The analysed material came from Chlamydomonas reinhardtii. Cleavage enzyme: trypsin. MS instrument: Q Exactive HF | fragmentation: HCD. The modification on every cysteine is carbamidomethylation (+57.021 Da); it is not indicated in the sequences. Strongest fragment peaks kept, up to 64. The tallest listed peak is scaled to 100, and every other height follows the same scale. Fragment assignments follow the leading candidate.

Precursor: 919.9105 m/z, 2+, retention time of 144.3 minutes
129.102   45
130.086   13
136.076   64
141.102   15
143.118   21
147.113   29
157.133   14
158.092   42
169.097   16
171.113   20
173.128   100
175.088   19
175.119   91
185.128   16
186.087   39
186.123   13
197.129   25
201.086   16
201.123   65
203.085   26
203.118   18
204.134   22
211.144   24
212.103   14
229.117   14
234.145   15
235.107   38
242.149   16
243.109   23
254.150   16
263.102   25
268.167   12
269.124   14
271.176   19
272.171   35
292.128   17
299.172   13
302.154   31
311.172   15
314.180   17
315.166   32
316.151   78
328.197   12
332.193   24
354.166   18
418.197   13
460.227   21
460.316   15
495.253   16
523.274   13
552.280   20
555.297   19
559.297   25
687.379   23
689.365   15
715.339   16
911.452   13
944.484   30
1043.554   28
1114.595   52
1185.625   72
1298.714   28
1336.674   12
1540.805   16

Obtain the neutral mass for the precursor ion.
The m/z less the proton mass (1.00728), all multiplied by 2, is 1837.806 Da.

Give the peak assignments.
* 147.113 = y1 +K
* 204.134 = y2 +G
* 332.193 = y3 +Q
* 495.253 = y4 +Y
* 552.280 = y5 +G
* 715.339 = y6 +Y
* 201.123 = b2 +SL
* 316.151 = b3 +D
* 129.102 = y1-H2O
* 130.086 = y1-NH3
* 186.123 = y2-H2O
* 314.180 = y3-H2O
* 315.166 = y3-NH3
* 173.128 = a2
* 292.128 = internal AYG
* 136.076 = Imm-Y

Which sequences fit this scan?
SLDFMAGMAEAYGYQGK (prob. 99%)

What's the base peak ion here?
The peak at m/z 173.128 is a2: the first 2 residues (SL), charge 1+, minus CO.